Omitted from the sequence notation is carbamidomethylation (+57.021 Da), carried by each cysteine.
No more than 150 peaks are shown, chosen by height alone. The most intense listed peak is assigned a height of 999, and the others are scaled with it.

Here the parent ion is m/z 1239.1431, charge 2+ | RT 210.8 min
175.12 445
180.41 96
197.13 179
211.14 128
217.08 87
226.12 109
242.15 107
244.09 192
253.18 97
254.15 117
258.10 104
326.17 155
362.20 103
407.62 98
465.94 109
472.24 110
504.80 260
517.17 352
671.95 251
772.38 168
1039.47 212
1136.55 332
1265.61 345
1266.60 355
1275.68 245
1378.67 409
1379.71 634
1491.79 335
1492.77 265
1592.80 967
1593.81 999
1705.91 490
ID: EEIFGPVITLLEFNTEEEIVR
Confidence: fairly high, 90%
Modifications: none
Matched intensity: 53%
Taxon: Schistosoma mansoni
Stretches of unproven order: E1-V7, F13-V20
Identified fragments: y13 M+1 at 1593.81; y13 at 1592.80; y14 at 1705.91; y1 at 175.12; y11 at 1378.67; y10 at 1265.61; y12 at 1491.79; y9 at 1136.55; int PV at 197.13; b7 at 772.38

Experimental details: Species: Schistosoma mansoni. The sample: material: male head; time: adult, 45 days after mouse infection; sex: male. enzyme=trypsin.